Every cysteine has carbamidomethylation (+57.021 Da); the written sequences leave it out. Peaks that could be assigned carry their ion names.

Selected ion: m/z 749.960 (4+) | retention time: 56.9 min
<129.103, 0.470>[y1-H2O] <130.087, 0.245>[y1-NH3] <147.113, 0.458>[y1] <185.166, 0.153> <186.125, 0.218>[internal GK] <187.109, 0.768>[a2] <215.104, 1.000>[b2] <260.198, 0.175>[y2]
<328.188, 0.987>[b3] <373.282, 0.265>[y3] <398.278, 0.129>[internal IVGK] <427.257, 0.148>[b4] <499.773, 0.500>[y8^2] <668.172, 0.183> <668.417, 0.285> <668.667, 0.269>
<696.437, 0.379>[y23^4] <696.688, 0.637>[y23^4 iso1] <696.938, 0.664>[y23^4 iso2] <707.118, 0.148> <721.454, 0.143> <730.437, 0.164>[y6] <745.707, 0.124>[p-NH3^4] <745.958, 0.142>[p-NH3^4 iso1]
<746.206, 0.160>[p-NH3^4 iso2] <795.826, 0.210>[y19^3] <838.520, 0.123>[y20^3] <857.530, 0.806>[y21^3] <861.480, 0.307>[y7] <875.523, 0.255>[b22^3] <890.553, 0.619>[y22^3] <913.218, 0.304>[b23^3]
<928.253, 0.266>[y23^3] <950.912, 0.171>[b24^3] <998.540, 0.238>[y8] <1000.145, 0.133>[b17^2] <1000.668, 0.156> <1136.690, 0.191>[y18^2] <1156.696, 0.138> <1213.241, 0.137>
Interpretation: DVIVGKIYFLLVRIKIKHMEIDIIK (firm)
Modified residues: none; Elemental formula: C143H242N34O33S; Theoretical neutral mass: 2995.8024 Da; Explained intensity: 87%; Source protein: Vacuolar protein sorting-associated protein 26B (VPS26B, Q4G0F5); Neutral mass: 2995.811 Da; Residues the ladder does not order: D1-V2, Y8-K17, E20-D22

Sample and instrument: Sample organism: Homo sapiens. The proteins had been digested by trypsin. Fragmentation mode: HCD.